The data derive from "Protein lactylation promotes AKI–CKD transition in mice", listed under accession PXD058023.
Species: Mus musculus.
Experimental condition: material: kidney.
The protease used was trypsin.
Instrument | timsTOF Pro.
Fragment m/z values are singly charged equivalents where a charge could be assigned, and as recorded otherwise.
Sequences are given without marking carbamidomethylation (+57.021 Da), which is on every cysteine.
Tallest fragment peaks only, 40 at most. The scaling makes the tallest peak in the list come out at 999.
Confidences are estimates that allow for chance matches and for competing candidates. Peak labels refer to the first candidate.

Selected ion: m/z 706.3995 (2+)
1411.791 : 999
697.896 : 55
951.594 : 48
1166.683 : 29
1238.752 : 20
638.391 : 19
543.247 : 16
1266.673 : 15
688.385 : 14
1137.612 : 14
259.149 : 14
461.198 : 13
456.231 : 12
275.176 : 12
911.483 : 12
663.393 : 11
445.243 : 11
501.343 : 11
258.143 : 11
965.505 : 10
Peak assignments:
275.176 y2
501.343 y4
638.391 y5
951.594 y7
1166.683 y9
461.198 b5
456.231 b8++
1137.612 b10
258.143 y2-NH3
543.247 b6-NH3
697.896 precursor-NH3++
1411.791 precursor
First choice: SSASQVK[hydroxyisobutyryl]HLLQK (low)